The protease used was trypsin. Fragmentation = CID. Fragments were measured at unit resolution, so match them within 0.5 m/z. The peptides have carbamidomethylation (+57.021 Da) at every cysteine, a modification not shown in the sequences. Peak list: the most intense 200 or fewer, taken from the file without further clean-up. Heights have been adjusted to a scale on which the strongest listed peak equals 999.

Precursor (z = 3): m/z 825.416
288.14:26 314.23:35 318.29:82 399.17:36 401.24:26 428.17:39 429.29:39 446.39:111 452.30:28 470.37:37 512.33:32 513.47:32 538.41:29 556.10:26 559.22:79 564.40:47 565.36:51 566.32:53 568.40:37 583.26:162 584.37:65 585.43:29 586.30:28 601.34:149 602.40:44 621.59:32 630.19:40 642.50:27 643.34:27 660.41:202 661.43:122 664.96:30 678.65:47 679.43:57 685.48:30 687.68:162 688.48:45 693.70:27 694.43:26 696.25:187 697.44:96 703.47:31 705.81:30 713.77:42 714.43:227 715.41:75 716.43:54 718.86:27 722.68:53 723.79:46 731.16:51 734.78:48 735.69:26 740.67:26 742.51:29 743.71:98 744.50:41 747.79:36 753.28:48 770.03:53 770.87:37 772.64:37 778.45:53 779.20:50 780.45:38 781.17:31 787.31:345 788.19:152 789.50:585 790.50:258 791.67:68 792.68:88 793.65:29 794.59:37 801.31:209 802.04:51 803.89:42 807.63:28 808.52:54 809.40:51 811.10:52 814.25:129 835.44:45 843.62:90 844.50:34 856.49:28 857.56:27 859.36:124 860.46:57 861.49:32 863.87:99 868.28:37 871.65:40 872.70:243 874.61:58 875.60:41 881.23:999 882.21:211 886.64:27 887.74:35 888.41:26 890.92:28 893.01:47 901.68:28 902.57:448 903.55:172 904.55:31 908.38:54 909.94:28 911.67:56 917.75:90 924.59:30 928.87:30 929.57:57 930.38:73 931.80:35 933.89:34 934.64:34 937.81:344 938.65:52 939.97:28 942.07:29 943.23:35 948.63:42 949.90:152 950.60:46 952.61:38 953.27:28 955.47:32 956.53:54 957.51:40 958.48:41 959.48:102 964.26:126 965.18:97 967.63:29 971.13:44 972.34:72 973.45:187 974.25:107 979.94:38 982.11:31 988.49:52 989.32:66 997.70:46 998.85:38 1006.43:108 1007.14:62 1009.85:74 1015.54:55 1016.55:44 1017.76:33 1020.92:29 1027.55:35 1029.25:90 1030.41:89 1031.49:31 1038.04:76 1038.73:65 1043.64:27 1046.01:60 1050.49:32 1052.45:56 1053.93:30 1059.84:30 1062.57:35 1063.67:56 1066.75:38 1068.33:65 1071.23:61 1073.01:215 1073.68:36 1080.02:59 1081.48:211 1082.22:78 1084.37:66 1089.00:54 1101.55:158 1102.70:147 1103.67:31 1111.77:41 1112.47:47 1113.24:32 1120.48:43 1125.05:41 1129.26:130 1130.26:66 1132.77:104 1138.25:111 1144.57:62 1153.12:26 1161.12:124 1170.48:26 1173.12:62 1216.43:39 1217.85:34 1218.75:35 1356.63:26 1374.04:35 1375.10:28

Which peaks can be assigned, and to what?
318.29: y2 +YK[Label:13C(6)15N(2)]; 446.39: y3 +Q; 660.41: y5 +TL; 789.50: y6 +E; 902.57: y7 +I; 687.68: y11++; 801.31: y13++ +NL; 881.23: y14++ +C; 937.81: y15++ +I; 973.45: y16++ +A; 1081.48: y18++ +SE; 314.23: b3 +SLL; 401.24: b4 +S; 601.34: b6 +EA; 714.43: b7 +I; 988.49: b9 +CN; 1101.55: b10 +L; 787.31: b14++; 843.62: b15++ +I; 583.26: b6-H2O; 584.37: b6-H2O M+1; 602.40: b6 M+1; 715.41: b7 M+1; 790.50: y6 M+1; 903.55: y7 M+1

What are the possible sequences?
SLLSEAICNLDNNQIETLQYK[Label:13C(6)15N(2)]
Probability: 99%

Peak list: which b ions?
b3, b4, b6, b7, b9, b10, b14 and b15.

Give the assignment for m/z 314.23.
The peak at m/z 314.23 is b3: the first 3 residues (SLL), charge 1+.

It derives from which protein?
Glutamyl-aminopeptidase (NWMN_1638, A0A0H3KH34), residues 338 to 358.

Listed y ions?
y2, y3, y5, y6, y7, y11, y13, y14, y15, y16 and y18.